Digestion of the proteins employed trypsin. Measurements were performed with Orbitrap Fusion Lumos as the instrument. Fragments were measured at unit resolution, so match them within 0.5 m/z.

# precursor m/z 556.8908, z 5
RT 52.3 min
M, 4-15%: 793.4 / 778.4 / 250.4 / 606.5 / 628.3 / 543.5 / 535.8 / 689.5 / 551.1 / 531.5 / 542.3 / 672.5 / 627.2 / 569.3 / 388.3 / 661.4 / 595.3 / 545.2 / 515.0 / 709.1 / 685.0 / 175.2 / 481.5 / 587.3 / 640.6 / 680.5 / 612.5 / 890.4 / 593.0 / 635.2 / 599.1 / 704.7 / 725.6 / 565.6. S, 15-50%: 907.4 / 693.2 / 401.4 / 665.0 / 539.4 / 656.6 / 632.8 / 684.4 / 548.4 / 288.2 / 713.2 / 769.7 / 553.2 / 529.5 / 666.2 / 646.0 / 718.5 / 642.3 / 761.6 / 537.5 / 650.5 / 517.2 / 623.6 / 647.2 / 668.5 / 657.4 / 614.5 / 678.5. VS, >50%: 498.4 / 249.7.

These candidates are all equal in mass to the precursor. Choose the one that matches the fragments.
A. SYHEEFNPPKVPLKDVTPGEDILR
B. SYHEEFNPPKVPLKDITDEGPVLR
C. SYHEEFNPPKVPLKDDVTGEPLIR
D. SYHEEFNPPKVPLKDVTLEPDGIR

Pick C, SYHEEFNPPKVPLKDDVTGEPLIR.

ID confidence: 99%
What each peak is:
175.2: y1
249.7: y4²⁺
288.2: y2
388.3: b3
401.4: y3
498.4: y4
517.2: b4
628.3: b5-H2O
665.0: b11²⁺
678.5: y12²⁺
684.4: y6
793.4: b6
890.4: b7-NH3
907.4: b7